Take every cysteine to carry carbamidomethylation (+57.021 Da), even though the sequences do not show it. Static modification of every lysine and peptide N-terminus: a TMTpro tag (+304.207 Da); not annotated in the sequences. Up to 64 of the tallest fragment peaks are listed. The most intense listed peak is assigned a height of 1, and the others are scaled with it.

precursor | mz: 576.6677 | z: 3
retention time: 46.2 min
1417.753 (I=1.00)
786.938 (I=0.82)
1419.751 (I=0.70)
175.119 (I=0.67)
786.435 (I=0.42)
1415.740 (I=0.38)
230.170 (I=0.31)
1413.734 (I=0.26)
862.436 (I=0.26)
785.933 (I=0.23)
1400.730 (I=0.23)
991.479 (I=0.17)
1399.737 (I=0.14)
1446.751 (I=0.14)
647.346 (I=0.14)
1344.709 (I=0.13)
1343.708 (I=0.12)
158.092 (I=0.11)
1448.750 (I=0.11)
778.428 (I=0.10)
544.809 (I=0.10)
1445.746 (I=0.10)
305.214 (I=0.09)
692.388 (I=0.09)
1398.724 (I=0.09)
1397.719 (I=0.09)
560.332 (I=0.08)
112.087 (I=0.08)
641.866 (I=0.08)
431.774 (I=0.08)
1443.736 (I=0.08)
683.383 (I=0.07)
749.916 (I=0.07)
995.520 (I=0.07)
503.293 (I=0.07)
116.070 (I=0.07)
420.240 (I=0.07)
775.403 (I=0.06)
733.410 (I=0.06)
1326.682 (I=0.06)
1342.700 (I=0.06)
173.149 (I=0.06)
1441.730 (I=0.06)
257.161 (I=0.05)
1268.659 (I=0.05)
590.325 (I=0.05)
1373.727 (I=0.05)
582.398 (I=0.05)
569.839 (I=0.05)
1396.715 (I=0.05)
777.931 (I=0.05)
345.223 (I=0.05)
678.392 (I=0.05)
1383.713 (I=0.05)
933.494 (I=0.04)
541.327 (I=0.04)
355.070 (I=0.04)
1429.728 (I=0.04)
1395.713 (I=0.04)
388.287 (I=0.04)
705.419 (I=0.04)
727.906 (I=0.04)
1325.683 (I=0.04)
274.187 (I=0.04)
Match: KESQGSGTAVR (0.99)
Calculated monoisotopic mass: 1726.9823 Da
Precursor mass error: -0.6 ppm
Bonds covered: 10 of 10
Protein: A-kinase anchor protein SPHKAP (SPHKAP, Q2M3C7)
Precursor neutral mass: 1726.981 Da
Stretches of unproven order: none
What each peak is:
y1: 175.119
y9: 862.436
y10: 991.479
y7: 647.346
y1-NH3: 158.092
whole tag: 305.214
b8++: 692.388
imm. R-NH3: 112.087
b7++: 641.866
b8-H2O++: 683.383
y5: 503.293
y8: 775.403
y2-NH3: 257.161
y6: 590.325
b5++: 569.839
y3: 345.223
b4++: 541.327
b9++: 727.906
y2: 274.187

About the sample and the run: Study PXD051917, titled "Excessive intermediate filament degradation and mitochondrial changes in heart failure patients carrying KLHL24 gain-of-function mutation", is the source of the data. Derived from Homo sapiens. The proteins were cleaved with trypsin. Precursors were fragmented using HCD; instrument: Orbitrap Exploris 480.